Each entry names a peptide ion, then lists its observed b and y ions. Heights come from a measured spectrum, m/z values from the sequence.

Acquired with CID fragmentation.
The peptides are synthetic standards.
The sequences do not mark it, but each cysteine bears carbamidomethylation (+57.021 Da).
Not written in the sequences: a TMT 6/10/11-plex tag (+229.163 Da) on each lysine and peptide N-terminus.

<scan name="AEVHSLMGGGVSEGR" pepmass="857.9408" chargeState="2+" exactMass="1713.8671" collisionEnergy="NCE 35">
<x>301.207 359.678 361.183 425.198 430.250 448.215 499.271 527.781 529.318 547.283 556.292 584.803 593.785 604.305 634.337 643.320 661.326 666.377 677.853 707.841 718.348 742.374 753.409 770.885 849.388 866.493 962.472 997.534 1049.504 1054.555 1111.577 1168.598 1186.563 1267.667 1285.632 1354.699 1414.674 1483.741 1540.763</x>
<abundance>160 10 30 50 869 70 60 40 609 40 50 240 30 60 80 20 130 460 60 20 430 120 320 80 460 160 320 300 869 120 90 150 999 120 390 40 170 140 60</abundance>
<label>"b1" "y8^2+" "y3" "y9^2+" "b2" "y4" "b7^2+" "b8^2+" "b3" "y5" "b9^2+" "b10^2+" "y12^2+" "y6" "b11^2+" "y13^2+" "y7" "b4" "b12^2+" "y14^2+" "y8" "b13^2+" "b5" "b14^2+" "y9" "b6" "y10" "b7" "y11" "b8" "b9" "b10" "y12" "b11" "y13" "b12" "y14" "b13" "b14"</label>
</scan>

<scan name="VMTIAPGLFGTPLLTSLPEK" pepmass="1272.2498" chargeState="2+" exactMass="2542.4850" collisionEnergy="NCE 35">
<x>376.276 460.279 505.318 561.327 602.371 674.411 715.455 745.448 766.450 802.487 822.992 842.501 851.503 899.522 900.029 903.535 935.548 1012.606 1016.619 1042.614 1108.134 1129.703 1159.675 1216.696 1226.756 1317.744 1327.803 1384.825 1527.881 1531.893 1640.965 1644.977 1701.999 1742.012 1799.052 1829.044 1870.089 1942.128 1983.173</x>
<abundance>100 140 10 320 649 529 90 999 10 130 20 30 10 150 70 190 50 260 130 10 30 40 280 110 629 310 80 280 50 220 100 50 60 60 939 40 260 130 40</abundance>
<label>"y1" "b2" "y2" "b3" "y3" "b4" "y4" "b5" "y12^2+" "y5" "y13^2+" "b6" "y14^2+" "b7" "y15^2+" "y6" "y16^2+" "b8" "y7" "y18^2+" "y19^2+" "y8" "b9" "b10" "y9" "b11" "y10" "y11" "b13" "y12" "b14" "y13" "y14" "b15" "y15" "b16" "y16" "b17" "y17"</label>
</scan>

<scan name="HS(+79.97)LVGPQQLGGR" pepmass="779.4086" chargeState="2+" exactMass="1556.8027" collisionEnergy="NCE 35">
<x>289.162 367.229 402.246 456.257 514.760 530.305 534.227 578.789 596.298 635.331 647.312 658.363 663.842 692.353 746.380 755.416 803.401 812.437 900.454 911.506 1024.590 1028.513 1156.571 1191.588 1269.655 1326.677 1383.698</x>
<abundance>30 170 30 30 20 80 60 70 10 30 30 50 40 90 999 280 90 799 20 350 400 20 20 70 50 10 110</abundance>
<label>"y3" "b1" "y4" "y9^2+" "b7^2+" "y5" "b2" "b8^2+" "y11^2+" "b9^2+" "b3" "y6" "b10^2+" "b11^2+" "b4" "y7" "b5" "y8" "b6" "y9" "y10" "b7" "b8" "y11" "b9" "b10" "b11"</label>
</scan>

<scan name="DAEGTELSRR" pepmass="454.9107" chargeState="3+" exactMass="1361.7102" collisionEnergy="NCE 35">
<x>175.119 209.630 266.172 330.693 331.220 345.197 381.217 409.728 416.234 418.252 474.249 509.767 531.336 545.277 594.807 602.298 660.379 703.346 832.389 945.473 1032.505</x>
<abundance>210 20 420 50 40 190 40 999 220 120 20 350 90 559 599 280 40 130 250 20 20</abundance>
<label>"y1" "y3^2+" "y4^2+" "y5^2+" "y2" "b1" "y6^2+" "y7^2+" "b2" "y3" "y8^2+" "y9^2+" "y4" "b3" "b9^2+" "b4" "y5" "b5" "b6" "b7" "b8"</label>
</scan>